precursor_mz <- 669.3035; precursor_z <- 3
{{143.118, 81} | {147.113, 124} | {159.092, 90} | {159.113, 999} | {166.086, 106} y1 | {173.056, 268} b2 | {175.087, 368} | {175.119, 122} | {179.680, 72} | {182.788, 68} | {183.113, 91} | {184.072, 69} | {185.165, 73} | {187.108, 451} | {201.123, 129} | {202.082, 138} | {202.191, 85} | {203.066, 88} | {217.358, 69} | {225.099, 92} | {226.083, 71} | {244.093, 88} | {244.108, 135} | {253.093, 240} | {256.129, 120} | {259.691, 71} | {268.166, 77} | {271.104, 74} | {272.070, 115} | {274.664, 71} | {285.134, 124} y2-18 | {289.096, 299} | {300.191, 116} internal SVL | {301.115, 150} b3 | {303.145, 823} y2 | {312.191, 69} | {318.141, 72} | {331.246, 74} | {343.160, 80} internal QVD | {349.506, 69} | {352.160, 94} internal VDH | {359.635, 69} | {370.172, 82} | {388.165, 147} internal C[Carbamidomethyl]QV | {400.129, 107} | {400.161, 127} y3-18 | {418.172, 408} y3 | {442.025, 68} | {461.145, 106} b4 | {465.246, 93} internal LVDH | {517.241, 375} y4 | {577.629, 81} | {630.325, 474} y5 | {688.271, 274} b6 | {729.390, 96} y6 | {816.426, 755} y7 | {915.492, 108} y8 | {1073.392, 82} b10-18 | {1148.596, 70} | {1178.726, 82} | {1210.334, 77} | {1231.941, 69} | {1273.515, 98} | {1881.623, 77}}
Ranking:
  GDQC[Carbamidomethyl]QVDSNSVSVLVDHF - near certain
Formula: C83H128N24O32S | Calculated mass: 2004.8847 Da | Error: +2.0 ppm | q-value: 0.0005 | Residues the ladder does not order: G1-D2, Q5-V6, D7-S10

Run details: Digestion: trypsin. The measurements were made on Q Exactive.